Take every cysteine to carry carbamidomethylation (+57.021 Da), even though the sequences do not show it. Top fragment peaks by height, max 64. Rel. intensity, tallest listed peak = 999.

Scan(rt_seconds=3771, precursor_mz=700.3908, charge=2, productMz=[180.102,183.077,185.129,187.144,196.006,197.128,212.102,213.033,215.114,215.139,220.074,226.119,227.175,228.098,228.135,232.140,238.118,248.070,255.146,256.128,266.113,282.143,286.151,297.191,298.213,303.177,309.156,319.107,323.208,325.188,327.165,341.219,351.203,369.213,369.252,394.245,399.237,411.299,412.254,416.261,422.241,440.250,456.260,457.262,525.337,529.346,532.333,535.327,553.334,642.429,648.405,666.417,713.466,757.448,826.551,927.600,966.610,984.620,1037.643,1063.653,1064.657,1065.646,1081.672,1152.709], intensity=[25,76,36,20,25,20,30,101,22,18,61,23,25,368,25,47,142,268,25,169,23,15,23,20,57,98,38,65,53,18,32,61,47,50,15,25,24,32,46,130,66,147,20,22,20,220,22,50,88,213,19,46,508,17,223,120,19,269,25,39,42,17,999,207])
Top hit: SCAPGTIAIILAGR (confidence 99%)
Calculated monoisotopic mass: 1398.7653 Da
Precursor error: +1.2 ppm
Intensity explained: 77%
Bond coverage: 11 of 13
Measured neutral mass: 1398.767 Da
Residues the ladder does not order: S1-C2, G13-R14
Assignments:
232.14 → y2
303.18 → y3
416.26 → y4
529.35 → y5
642.43 → y6
713.47 → y7
826.55 → y8
927.60 → y9
984.62 → y10
1081.67 → y11
1152.71 → y12
248.07 → b2
319.11 → b3
215.11 → y2-NH3
286.15 → y3-NH3
399.24 → y4-NH3
966.61 → y10-H2O
1063.65 → y11-H2O
532.33 → y11-H2O^2
220.07 → a2
185.13 → IA internal
187.14 → TI-CO internal
197.13 → TI-H2O internal
215.14 → TI internal
226.12 → APG internal
227.18 → II internal
238.12 → PGT-H2O internal
256.13 → PGT internal
298.21 → IAI internal
327.17 → APGT internal
369.21 → PGTI internal
411.30 → IAII internal
440.25 → PGTIA internal
553.33 → PGTIAI internal
1064.66 → y11-H2O iso1

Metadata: Sample from Leishmania mexicana MHOM/GT/2001/U1103. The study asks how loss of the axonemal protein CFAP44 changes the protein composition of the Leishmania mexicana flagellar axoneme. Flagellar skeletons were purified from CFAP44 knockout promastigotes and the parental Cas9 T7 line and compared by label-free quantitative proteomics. Experimental condition: strain: MHOM/GT/2001/U1103 Cas9 T7; material: flagellar skeletons (axonemes) of promastigotes; genotype: parental (Cas9 T7); extract: detergent- and salt-insoluble flagellar skeleton fraction. Protein cleavage by trypsin. Mass spectrometer Q Exactive, fragmentation HCD.